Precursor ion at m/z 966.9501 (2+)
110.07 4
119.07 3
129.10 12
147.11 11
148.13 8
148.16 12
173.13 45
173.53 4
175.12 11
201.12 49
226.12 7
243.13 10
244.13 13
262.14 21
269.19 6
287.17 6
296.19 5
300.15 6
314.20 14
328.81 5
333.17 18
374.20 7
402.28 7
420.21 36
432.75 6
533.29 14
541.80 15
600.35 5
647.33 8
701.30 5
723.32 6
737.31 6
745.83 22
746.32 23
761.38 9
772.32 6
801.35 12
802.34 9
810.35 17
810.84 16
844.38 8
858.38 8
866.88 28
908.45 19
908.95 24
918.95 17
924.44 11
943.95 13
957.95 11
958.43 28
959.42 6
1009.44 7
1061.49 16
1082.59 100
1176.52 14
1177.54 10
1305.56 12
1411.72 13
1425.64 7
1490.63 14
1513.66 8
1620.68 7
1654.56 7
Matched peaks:
147.11 y1
262.14 y2
333.17 y3
420.21 y4
533.29 y5
647.33 y6
761.38 y7
924.44 y8
1061.49 y9
1176.52 y10
1305.56 y11
1490.63 y13
745.83 y13++
810.35 y14++
866.88 y15++
201.12 b2
314.20 b3
1009.44 b9
1513.66 b13
129.10 y1-H2O
244.13 y2-H2O
737.31 y13-NH3++
801.35 y14-H2O++
858.38 y15-NH3++
296.19 b3-H2O
173.13 a2
957.95 prec-H2O++
958.43 prec-NH3++
243.13 internal LE
300.15 internal LEG
110.07 immonium H
746.32 y13++ isotope
Peptide call: SLLEGQEDHYNNLSAS(fo)K - very likely
Mass error: -0.2 ppm
Share of listed intensity explained: 58%
Backbone bonds with an ion: 14 of 16
Protein match: Keratin, type I cytoskeletal 19 (KRT19, P08727)

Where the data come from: Taxon: Homo sapiens. Experimental condition: strain: HaCaT; material: keratinocyte cell lysate; medium: DMEM with 10% fetal bovine serum. Protein cleavage by trypsin. Instrument: Orbitrap Fusion (fragmentation by HCD).